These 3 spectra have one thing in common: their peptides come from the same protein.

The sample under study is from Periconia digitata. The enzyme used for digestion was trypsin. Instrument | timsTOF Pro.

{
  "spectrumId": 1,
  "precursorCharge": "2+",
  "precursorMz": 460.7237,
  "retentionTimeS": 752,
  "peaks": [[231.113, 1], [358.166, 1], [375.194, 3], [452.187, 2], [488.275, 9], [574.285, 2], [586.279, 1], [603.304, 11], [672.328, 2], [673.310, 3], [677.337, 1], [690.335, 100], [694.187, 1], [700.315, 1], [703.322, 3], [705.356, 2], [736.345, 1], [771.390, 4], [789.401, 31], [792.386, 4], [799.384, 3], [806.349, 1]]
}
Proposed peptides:
  MVSDIAER (99%)
Identified fragments: 375.194 [y3+], 488.275 [y4+], 603.304 [y5+], 690.335 [y6+], 789.401 [y7+], 231.113 [b2+], 358.166 [y3-NH3+], 586.279 [y5-NH3+], 672.328 [y6-H2O+], 673.310 [y6-NH3+], 771.390 [y7-H2O+]

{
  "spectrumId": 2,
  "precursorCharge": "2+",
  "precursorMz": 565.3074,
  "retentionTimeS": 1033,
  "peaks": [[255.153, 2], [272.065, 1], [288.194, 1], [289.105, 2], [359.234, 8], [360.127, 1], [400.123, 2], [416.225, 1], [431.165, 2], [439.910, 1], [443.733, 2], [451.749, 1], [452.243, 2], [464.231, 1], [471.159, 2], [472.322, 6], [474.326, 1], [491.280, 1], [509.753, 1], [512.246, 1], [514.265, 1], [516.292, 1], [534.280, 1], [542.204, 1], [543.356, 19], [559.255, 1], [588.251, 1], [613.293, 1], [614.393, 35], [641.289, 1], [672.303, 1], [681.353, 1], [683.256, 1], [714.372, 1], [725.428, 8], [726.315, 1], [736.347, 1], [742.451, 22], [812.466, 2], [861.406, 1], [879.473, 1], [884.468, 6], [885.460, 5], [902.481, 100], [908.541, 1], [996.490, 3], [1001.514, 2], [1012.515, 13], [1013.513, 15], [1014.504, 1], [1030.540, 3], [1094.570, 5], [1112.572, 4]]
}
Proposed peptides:
  VQC[Carbamidomethyl]QAALALR (99%)
Identified fragments: 359.234 [y3+], 472.322 [y4+], 543.356 [y5+], 614.393 [y6+], 742.451 [y7+], 902.481 [y8+], 451.749 [y8++], 1030.540 [y9+], 725.428 [y7-NH3+], 885.460 [y8-NH3+], 1013.513 [y9-NH3+], 431.165 [internal C[Carbamidomethyl]QAA]

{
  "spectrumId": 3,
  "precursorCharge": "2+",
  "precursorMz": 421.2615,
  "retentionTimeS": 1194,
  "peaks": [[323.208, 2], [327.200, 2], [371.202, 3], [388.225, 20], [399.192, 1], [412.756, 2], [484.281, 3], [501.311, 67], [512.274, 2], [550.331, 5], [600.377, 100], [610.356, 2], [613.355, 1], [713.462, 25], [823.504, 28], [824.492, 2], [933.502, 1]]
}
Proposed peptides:
  QLVLNVR (99%)
Identified fragments: 388.225 [y3+], 501.311 [y4+], 600.377 [y5+], 713.462 [y6+], 371.202 [y3-NH3+], 484.281 [y4-NH3+], 323.208 [b3-H2O+], 550.331 [b5-H2O+], 412.756 [precursor-NH3++], 327.200 [internal VLN]

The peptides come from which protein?
Vacuolar protein 8 (PDIGIT_LOCUS14429, A0A9W4US99).

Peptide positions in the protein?
VQCQAALALR (275-284), QLVLNVR (391-397), MVSDIAER (520-527).

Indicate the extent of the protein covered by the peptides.
Coverage: 25 of 564 residues, 4%.